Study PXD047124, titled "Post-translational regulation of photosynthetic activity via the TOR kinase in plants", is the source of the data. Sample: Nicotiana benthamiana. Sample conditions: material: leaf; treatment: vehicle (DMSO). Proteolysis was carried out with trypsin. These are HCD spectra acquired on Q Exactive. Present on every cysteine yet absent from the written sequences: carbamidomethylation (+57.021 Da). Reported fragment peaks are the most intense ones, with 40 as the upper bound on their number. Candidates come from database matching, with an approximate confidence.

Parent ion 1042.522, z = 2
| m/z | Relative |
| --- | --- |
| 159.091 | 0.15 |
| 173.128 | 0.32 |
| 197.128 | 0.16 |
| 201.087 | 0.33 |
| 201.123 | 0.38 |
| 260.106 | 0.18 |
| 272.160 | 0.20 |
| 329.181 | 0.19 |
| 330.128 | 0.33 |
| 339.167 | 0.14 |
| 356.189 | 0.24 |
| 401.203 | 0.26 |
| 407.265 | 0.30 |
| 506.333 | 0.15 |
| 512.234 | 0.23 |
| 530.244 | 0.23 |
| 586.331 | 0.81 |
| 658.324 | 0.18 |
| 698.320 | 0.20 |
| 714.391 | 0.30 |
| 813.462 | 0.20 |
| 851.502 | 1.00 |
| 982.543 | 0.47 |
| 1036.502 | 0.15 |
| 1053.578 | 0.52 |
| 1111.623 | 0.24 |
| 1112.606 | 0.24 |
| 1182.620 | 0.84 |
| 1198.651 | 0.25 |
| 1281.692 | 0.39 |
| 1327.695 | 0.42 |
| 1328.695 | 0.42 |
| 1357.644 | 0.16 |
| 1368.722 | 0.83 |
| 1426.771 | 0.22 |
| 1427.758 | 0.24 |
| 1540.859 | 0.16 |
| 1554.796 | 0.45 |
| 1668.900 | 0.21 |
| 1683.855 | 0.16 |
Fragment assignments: 159.091 [W immonium]; 173.128 [a2]; 201.087 [internal AE]; 201.123 [b2]; 272.160 [b3]; 330.128 [internal AEE]; 401.203 [b4]; 407.265 [y3]; 506.333 [y4]; 512.234 [b5-H2O]; 530.244 [b5]; 698.320 [b6-H2O]; 851.502 [y7]; 982.543 [y8]; 1053.578 [y9]; 1182.620 [y10]; 1281.692 [y11]; 1368.722 [y12]; 1554.796 [y13]; 1683.855 [y14]
Possible identities:
  TVAEEWSVEAMPTFVFLK, almost certain, 99%
Modifications: none; Calculated mass: 2083.0336 Da; Explained intensity: 60%; Bond coverage: 12 of 17; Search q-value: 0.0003; Order not shown by the fragments: T1-V2, P12-F14, F16-K18